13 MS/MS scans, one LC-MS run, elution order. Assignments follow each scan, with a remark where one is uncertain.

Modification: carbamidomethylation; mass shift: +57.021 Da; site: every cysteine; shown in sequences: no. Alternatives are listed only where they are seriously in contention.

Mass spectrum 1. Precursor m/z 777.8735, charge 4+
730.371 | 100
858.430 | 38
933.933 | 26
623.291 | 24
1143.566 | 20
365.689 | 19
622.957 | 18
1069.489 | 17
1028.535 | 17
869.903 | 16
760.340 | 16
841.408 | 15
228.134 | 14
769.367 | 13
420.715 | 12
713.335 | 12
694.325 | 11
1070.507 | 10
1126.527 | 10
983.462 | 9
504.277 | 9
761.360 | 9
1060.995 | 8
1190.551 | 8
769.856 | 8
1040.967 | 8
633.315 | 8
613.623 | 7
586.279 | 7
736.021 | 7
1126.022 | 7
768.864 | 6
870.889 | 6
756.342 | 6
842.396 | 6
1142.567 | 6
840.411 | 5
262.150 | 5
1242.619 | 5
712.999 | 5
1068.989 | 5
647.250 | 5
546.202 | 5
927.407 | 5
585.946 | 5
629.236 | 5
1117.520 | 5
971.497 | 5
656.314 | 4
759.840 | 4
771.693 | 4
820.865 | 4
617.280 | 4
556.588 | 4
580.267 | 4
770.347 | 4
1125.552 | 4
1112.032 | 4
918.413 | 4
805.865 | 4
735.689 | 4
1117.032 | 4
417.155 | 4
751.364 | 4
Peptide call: VQLGKDNHHQGSHGDGAQVN(+0.98)GIQPEEISR
Match probability: 90%
Mass error: -3.9 ppm
Bond coverage: 13 of 28
Protein match: General vesicular transport factor p115 (Uso1, Q9Z1Z0)
Neutral mass: 3107.465 Da
Ion assignments: 228.134 = b2, 262.150 = y2, 365.689 = y6++, 420.715 = y7-H2O++, 504.277 = y4, 556.588 = b16+++, 580.267 = b17+++, 622.957 = b18+++, 623.291 = b18+++ M+1, 633.315 = y5, 694.325 = b20+++, 713.335 = b21+++, 730.371 = y6, 805.865 = b15++, 840.411 = y7-H2O, 841.408 = y7-NH3, 858.430 = y7, 869.903 = b17++, 933.933 = b18++, 983.462 = b19++, 1028.535 = y9, 1040.967 = b20++, 1069.489 = b21++, 1117.032 = b22-H2O++, 1117.520 = b22-NH3++, 1125.552 = y10-H2O, 1126.022 = b22++, 1126.527 = y10-NH3, 1143.566 = y10, 1242.619 = y11

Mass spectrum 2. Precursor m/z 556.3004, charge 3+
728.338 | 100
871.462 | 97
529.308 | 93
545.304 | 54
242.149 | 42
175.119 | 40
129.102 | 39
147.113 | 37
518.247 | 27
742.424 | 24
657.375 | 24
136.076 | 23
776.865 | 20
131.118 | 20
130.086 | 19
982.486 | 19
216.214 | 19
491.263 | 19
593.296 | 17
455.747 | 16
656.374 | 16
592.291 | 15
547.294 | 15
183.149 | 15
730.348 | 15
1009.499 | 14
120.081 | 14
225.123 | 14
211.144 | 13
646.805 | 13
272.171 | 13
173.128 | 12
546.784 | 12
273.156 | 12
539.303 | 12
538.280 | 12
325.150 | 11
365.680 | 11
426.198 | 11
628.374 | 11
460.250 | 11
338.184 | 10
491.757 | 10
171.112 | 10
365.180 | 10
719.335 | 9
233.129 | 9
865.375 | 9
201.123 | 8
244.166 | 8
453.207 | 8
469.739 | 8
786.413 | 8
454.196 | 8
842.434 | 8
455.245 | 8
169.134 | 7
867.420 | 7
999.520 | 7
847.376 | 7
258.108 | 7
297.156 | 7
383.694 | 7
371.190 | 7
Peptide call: TPSRPQAEAALPTTAR
Match probability: 75%
Neutral mass: 1665.879 Da
Ion assignments: 171.112 = a2, 175.119 = y1, 273.156 = y5++, 469.739 = b9++, 545.304 = y5, 1009.499 = b10

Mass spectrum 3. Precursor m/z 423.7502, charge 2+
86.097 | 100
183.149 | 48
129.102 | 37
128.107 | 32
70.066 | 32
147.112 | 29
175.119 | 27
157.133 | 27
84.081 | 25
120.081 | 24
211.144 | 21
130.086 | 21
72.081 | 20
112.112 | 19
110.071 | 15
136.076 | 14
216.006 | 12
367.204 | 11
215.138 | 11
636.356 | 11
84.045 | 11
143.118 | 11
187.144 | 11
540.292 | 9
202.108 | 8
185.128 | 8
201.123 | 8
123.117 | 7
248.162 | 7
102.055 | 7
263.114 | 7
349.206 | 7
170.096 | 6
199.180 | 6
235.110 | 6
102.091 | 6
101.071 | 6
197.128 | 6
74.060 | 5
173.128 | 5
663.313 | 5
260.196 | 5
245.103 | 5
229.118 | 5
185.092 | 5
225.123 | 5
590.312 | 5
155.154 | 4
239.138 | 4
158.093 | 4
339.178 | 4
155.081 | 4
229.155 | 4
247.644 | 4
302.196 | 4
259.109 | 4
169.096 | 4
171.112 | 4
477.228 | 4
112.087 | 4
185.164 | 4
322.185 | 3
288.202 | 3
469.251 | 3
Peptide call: (+26.02)-LASSLTTK
Match probability: 90%
Mass error: +0.0 ppm
Bond coverage: 4 of 7
Protein match: Cytochrome b-c1 complex subunit 2, mitochondrial (Uqcrc2, Q9DB77)
Neutral mass: 845.486 Da
Ion assignments: 74.060 = imm. T, 84.081 = imm. K-NH3, 86.097 = imm. L/I, 112.112 = a1, 129.102 = y1-H2O, 130.086 = y1-NH3, 147.112 = y1, 183.149 = a2, 211.144 = b2, 248.162 = y2, 349.206 = y3, 636.356 = y6

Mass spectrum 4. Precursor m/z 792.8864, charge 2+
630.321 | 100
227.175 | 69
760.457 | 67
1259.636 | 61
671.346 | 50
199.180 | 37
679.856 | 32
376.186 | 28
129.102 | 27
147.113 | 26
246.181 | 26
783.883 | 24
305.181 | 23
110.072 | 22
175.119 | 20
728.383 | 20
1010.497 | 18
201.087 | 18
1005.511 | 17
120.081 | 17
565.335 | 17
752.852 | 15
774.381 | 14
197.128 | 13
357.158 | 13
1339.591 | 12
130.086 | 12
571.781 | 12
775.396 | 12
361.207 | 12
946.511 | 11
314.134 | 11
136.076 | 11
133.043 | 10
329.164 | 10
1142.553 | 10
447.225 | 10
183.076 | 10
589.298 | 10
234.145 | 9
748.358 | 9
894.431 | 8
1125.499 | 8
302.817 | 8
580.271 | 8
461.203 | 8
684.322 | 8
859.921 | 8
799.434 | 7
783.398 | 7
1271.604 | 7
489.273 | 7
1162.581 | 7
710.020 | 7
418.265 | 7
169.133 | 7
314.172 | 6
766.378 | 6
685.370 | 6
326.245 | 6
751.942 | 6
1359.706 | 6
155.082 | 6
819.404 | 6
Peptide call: (+42.01)-SALEHSVQCAVDVK
Match probability: 70%
Neutral mass: 1583.758 Da
Ion assignments: 110.072 = imm. H, 129.102 = y1-H2O, 130.086 = y1-NH3, 133.043 = imm. C(cam), 147.113 = y1, 183.076 = b2-H2O, 201.087 = b2, 246.181 = y2, 314.172 = b3, 361.207 = y3, 571.781 = y10++, 580.271 = b5, 748.358 = b7-H2O, 766.378 = b7, 783.883 = prec-H2O++, 819.404 = y7, 894.431 = b8, 1005.511 = y9, 1125.499 = b10, 1142.553 = y10, 1271.604 = y11, 1339.591 = b12

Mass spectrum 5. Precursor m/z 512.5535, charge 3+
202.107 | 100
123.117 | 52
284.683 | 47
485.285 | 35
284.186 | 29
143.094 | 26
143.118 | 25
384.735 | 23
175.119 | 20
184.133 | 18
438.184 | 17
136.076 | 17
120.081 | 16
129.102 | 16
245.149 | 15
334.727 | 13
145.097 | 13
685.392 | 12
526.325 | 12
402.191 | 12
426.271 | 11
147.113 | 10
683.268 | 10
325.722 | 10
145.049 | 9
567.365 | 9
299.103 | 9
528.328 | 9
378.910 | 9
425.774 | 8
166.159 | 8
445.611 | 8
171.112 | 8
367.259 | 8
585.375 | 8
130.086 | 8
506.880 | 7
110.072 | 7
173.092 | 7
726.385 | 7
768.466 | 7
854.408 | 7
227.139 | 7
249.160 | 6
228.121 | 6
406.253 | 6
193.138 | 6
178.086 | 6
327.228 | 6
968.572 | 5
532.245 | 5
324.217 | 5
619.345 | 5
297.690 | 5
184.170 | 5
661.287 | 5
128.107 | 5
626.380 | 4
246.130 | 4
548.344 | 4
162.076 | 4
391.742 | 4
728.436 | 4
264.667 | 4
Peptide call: AVFQYIDENQDR, carrying a calcium ion in place of two protons (+37.947 Da) at an undetermined site
Match probability: 40%
Neutral mass: 1534.639 Da
Ion assignments: 120.081 = imm. F, 136.076 = imm. Y, 143.118 = a2, 171.112 = b2, 175.119 = y1, 506.880 = prec-NH3+++, 532.245 = y4, 661.287 = y5, 683.268 = y10++

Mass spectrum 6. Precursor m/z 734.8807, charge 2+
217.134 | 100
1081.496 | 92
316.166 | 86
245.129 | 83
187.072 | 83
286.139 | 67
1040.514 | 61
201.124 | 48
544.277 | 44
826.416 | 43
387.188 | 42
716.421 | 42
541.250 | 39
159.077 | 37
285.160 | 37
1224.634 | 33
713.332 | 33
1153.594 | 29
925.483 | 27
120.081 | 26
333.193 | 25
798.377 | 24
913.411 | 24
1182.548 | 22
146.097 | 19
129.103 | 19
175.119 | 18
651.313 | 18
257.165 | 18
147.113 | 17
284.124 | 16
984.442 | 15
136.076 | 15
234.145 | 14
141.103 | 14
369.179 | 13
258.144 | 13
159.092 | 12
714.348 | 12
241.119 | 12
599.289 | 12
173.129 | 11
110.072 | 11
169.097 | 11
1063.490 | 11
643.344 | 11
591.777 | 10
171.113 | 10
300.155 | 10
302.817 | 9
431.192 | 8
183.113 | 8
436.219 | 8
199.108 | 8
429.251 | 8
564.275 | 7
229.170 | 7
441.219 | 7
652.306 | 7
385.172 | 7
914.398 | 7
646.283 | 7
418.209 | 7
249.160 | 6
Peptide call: (+26.02)-AFALDVINSAHER
Match probability: 80%
Neutral mass: 1467.747 Da
Ion assignments: 110.072 = imm. H, 120.081 = imm. F, 175.119 = y1, 217.134 = a2, 245.129 = b2, 300.155 = int(ALD), 316.166 = b3, 429.251 = b4, 441.219 = y3, 544.277 = b5, 599.289 = y5, 643.344 = b6, 713.332 = y6, 826.416 = y7, 925.483 = y8, 1040.514 = y9, 1153.594 = y10, 1224.634 = y11

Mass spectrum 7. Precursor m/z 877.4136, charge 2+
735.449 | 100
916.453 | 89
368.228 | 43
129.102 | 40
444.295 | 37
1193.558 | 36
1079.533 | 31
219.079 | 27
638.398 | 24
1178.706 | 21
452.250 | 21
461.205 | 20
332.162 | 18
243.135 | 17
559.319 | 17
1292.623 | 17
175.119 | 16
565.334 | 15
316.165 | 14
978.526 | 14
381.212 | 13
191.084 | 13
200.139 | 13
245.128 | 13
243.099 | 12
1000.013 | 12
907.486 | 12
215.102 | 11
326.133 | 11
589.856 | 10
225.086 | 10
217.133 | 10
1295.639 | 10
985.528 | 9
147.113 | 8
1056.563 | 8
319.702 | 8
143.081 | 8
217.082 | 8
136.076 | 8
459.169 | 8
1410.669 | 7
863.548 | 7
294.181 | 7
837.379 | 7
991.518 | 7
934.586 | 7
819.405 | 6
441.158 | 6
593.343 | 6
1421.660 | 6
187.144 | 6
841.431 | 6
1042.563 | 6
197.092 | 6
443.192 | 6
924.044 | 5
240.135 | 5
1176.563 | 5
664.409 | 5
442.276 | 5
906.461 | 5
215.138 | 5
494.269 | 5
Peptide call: (+27.99)-ETAETDTAEQVVASFK
Match probability: 20%
Other candidates: ET(+27.99)AETDTAEQVVASFK - 15%
Neutral mass: 1752.813 Da
Ion assignments under the best match: 129.102 = y1-H2O, 147.113 = y1, 294.181 = y2, 381.212 = y3, 441.158 = b4-H2O, 452.250 = y4, 459.169 = b4, 907.486 = y8, 978.526 = y9, 1295.639 = y12

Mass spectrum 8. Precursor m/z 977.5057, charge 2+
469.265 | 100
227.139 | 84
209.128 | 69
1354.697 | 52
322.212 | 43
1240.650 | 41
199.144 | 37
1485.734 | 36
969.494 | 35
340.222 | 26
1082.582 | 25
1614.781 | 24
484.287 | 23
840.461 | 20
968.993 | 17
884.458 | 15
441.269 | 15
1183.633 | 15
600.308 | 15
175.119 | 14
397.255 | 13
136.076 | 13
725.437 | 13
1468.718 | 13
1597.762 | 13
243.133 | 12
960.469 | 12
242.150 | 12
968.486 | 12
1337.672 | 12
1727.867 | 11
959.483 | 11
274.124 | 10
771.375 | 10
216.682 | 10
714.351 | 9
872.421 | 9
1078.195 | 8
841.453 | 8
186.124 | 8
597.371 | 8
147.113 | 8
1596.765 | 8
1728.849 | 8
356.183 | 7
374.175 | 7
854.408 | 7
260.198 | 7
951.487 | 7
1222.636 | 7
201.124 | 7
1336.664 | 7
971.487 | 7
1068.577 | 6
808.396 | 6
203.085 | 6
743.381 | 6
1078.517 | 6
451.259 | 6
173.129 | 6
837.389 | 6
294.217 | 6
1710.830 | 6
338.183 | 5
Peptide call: (+26.02)-ISIEMNGTLEDQLSHLK
Match probability: 90%
Mass error: +4.7 ppm
Bond coverage: 15 of 16
Protein match: Alpha-actinin-4 (Actn4, P57780)
Neutral mass: 1952.997 Da
Ion assignments: 147.113 = y1, 173.129 = int(SI-CO), 199.144 = a2, 201.124 = int(SI), 209.128 = b2-H2O, 227.139 = b2, 242.150 = int(QL), 243.133 = int(IE), 260.198 = y2, 322.212 = b3-H2O, 338.183 = int(LSH), 340.222 = b3, 374.175 = int(IEM), 397.255 = y3, 441.269 = a4, 451.259 = b4-H2O, 469.265 = b4, 484.287 = y4, 597.371 = y5, 600.308 = b5, 714.351 = b6, 725.437 = y6, 743.381 = y13++, 771.375 = b7, 840.461 = y7, 854.408 = b8-H2O, 872.421 = b8, 951.487 = y8-H2O, 968.486 = prec-H2O++, 968.993 = prec-NH3++, 969.494 = y8, 1082.582 = y9, 1183.633 = y10, 1222.636 = y11-H2O, 1240.650 = y11, 1336.664 = y12-H2O, 1337.672 = y12-NH3, 1354.697 = y12, 1468.718 = y13-NH3, 1485.734 = y13, 1596.765 = y14-H2O, 1597.762 = y14-NH3, 1614.781 = y14, 1710.830 = y15-NH3, 1727.867 = y15

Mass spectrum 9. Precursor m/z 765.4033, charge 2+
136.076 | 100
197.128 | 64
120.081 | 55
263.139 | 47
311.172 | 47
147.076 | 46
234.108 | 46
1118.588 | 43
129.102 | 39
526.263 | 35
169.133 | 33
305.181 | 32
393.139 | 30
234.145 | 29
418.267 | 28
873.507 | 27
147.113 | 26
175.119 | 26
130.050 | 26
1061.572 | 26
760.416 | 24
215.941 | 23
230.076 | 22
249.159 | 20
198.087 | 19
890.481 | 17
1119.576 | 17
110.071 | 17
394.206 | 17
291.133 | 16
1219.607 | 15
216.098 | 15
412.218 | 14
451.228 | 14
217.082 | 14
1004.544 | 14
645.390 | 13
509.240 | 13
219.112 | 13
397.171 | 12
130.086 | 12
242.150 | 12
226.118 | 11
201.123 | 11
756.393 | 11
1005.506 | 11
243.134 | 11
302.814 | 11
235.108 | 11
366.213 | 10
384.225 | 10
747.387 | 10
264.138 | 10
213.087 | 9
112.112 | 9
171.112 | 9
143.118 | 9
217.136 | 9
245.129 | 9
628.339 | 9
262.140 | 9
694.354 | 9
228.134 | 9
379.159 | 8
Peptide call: (+26.02)-IGNTGGMLDNILASK
Match probability: 90%
Mass error: +0.1 ppm
Bond coverage: 12 of 14
Protein match: ATP-citrate synthase (Acly, Q91V92)
Neutral mass: 1528.792 Da
Ion assignments: 112.112 = a1, 129.102 = y1-H2O, 130.086 = y1-NH3, 147.113 = y1, 169.133 = a2, 197.128 = b2, 198.087 = int(TGG-H2O), 216.098 = int(TGG), 234.145 = y2, 305.181 = y3, 311.172 = b3, 384.225 = a4, 394.206 = b4-H2O, 412.218 = b4, 418.267 = y4, 451.228 = b5-H2O, 509.240 = b6-NH3, 526.263 = b6, 645.390 = y6, 756.393 = prec-H2O++, 760.416 = y7, 873.507 = y8, 1004.544 = y9, 1061.572 = y10, 1118.588 = y11

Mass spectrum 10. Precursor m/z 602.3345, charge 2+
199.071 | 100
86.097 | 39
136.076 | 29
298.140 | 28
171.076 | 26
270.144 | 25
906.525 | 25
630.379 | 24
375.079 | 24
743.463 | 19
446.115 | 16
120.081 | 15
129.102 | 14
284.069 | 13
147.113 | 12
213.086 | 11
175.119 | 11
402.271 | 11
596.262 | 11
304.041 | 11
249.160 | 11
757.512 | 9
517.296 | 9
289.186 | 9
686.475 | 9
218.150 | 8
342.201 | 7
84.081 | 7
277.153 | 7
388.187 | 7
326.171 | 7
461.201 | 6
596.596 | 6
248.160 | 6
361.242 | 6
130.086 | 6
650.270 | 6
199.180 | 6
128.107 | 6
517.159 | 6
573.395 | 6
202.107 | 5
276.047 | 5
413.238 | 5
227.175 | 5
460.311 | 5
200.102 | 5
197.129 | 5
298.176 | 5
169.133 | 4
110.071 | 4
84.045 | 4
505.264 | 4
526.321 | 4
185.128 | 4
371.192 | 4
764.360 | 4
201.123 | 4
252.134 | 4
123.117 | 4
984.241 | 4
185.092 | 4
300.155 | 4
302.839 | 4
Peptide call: (+26.02)-DGVYILDLAAK
Match probability: 85%
Mass error: -0.2 ppm
Bond coverage: 9 of 10
Protein match: ATP-citrate synthase (Acly, Q91V92)
Neutral mass: 1202.654 Da
Ion assignments: 84.081 = imm. K-NH3, 86.097 = imm. L/I, 129.102 = y1-H2O, 130.086 = y1-NH3, 136.076 = imm. Y, 147.113 = y1, 171.076 = a2, 185.128 = int(LA), 199.071 = b2, 199.180 = int(IL-CO), 201.123 = y2-NH3, 218.150 = y2, 227.175 = int(IL), 249.160 = int(YI-CO), 270.144 = a3, 277.153 = int(YI), 289.186 = y3, 298.140 = b3, 300.155 = int(DLA), 342.201 = int(ILD), 371.192 = int(DLAA), 402.271 = y4, 413.238 = int(LDLA), 461.201 = b4, 505.264 = int(YILD), 517.296 = y5, 630.379 = y6, 743.463 = y7, 906.525 = y8

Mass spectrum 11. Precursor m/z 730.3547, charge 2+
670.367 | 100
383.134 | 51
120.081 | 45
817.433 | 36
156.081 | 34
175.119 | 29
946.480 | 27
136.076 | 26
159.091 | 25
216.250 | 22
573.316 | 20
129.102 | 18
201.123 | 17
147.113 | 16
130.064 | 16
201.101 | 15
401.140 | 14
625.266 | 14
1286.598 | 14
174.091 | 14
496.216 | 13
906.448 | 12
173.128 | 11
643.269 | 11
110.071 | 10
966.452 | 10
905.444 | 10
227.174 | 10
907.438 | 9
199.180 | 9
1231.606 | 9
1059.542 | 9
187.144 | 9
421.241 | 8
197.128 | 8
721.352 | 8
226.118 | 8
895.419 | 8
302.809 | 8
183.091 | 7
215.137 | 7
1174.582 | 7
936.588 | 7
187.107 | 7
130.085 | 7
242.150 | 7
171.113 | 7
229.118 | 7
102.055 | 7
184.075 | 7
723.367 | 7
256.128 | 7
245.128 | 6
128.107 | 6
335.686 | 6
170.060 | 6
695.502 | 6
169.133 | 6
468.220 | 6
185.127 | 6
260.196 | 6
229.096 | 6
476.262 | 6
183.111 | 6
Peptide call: (+42.01)-WGDIEFPPPFGR
Match probability: 90%
Mass error: +1.1 ppm
Bond coverage: 9 of 11
Protein match: ATP-citrate synthase (Acly, Q91V92)
Neutral mass: 1458.695 Da
Ion assignments: 102.055 = imm. E, 120.081 = imm. F, 159.091 = imm. W, 175.119 = y1, 201.101 = a1, 201.123 = int(DI-CO), 229.096 = b1, 229.118 = int(DI), 245.128 = int(FP), 335.686 = y6++, 383.134 = b3-H2O, 401.140 = b3, 476.262 = y4, 496.216 = b4-H2O, 573.316 = y5, 625.266 = b5-H2O, 643.269 = b5, 670.367 = y6, 721.352 = prec-H2O++, 817.433 = y7, 946.480 = y8, 1059.542 = y9, 1174.582 = y10, 1231.606 = y11

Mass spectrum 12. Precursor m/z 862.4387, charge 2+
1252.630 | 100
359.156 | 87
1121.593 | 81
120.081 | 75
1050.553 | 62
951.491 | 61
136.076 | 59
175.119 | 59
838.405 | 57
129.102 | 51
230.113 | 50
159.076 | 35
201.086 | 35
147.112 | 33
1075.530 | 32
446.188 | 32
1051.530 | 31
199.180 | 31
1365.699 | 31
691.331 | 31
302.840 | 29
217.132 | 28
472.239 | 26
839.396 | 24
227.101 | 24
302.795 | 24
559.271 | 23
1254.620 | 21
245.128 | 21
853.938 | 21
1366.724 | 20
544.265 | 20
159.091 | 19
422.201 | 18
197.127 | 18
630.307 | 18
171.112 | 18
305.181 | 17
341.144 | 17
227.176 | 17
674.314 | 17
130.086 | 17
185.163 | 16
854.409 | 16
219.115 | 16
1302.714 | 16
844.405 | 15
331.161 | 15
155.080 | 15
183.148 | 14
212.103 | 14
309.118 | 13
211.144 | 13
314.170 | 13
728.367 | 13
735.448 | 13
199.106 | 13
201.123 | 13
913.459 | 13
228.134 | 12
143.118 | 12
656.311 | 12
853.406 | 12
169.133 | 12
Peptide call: SAAEIMAVLFFHTMR
Match probability: 99%
Mass error: +2.5 ppm
Bond coverage: 11 of 14
Protein match: Transketolase (Tkt, P40142)
Neutral mass: 1722.863 Da
Ion assignments: 120.081 = imm. F, 143.118 = int(AV-CO), 159.076 = b2, 171.112 = int(AV), 175.119 = y1, 201.086 = int(AE), 212.103 = b3-H2O, 230.113 = b3, 314.170 = int(AEI), 331.161 = a4, 341.144 = b4-H2O, 359.156 = b4, 472.239 = b5, 544.265 = y4, 656.311 = b7-H2O, 674.314 = b7, 691.331 = y5, 838.405 = y6, 951.491 = y7, 1050.553 = y8, 1121.593 = y9, 1252.630 = y10

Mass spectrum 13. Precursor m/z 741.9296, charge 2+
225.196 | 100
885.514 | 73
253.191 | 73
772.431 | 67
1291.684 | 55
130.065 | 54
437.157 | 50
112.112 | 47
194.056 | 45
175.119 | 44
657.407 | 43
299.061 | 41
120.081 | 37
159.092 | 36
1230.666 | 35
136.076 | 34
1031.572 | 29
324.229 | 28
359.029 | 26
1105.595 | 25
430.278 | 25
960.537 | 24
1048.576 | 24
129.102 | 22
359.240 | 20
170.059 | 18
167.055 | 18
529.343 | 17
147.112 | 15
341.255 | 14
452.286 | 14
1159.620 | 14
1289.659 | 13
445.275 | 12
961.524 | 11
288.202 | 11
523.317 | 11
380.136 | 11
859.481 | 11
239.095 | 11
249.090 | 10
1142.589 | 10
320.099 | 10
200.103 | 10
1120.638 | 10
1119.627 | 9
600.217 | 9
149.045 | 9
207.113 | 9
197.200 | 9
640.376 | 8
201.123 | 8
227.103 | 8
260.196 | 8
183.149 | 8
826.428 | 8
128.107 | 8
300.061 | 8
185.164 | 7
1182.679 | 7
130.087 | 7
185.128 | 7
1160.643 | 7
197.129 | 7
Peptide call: (+26.02)-ILAQATSDLVNAIK
Match probability: 85%
Mass error: -0.5 ppm
Bond coverage: 9 of 13
Protein match: Talin-1 (Tln1, P26039)
Neutral mass: 1481.845 Da
Ion assignments: 112.112 = a1, 129.102 = y1-H2O, 130.087 = y1-NH3, 147.112 = y1, 225.196 = a2, 253.191 = b2, 260.196 = y2, 324.229 = b3, 445.275 = y4, 452.286 = b4, 523.317 = b5, 826.428 = b8, 859.481 = y8, 960.537 = y9, 1031.572 = y10, 1142.589 = y11-NH3, 1159.620 = y11, 1230.666 = y12

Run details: Sample: Mus musculus. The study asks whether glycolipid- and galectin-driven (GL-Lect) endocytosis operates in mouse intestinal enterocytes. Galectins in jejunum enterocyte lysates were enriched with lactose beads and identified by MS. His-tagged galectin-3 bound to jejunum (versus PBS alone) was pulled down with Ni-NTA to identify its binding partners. The sample: strain: C57BL/6; material: jejunum enterocytes. The protease used was trypsin. MS/MS fragmentation: HCD.